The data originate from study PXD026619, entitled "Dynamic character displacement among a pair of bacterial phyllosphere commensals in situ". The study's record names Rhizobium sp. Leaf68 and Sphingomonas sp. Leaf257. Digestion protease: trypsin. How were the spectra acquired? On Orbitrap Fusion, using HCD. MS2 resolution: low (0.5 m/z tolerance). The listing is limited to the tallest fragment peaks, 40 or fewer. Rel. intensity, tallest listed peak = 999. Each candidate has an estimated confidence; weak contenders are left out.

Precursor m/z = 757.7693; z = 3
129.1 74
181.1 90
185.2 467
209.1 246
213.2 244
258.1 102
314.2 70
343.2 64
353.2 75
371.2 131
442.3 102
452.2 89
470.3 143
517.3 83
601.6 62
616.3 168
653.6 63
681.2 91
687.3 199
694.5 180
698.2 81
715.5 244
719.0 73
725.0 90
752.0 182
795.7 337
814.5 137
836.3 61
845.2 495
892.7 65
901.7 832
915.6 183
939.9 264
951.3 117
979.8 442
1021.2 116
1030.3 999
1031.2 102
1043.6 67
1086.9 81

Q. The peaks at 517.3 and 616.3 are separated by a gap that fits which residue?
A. The two peaks differ by 99.0; this matches valine (V), residue mass 99.1.

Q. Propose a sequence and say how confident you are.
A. VLTGVIVSDKTDKTVVVNVER
Estimated confidence: 99%

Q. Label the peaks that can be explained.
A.
mz,ion
1030.3,y_19++
901.7,y_16++
845.2,y_15++
185.2,a_2+
979.8,y_18++
795.7,y_14++
213.2,b_2+
715.5,y_6+
687.3,y_19+++
915.6,y_8+
694.5,y_12++
616.3,y_5+
470.3,b_5+
814.5,y_7+
371.2,b_4+
951.3,y_17++
1021.2,y_19-H2O++
442.3,a_5+
725.0,y_20+++
452.2,b_5-H2O+
517.3,y_4+
1086.9,y_20++
353.2,b_4-H2O+
314.2,b_3+
1043.6,y_9+
892.7,y_16-H2O++
343.2,a_4+
653.6,y_18+++
601.6,y_16+++

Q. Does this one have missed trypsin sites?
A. 2 (after K10 and K13).

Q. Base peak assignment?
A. Ion y_19++ is the peak at m/z 1030.3: the last 19 residues (TGVIVSDKTDKTVVVNVER), charge 2+.

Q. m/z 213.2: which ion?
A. Ion: b_2+. m/z: 213.2. Corresponds to the first 2 residues (VL), charge 1+.

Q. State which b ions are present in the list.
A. b2, b3, b4 and b5.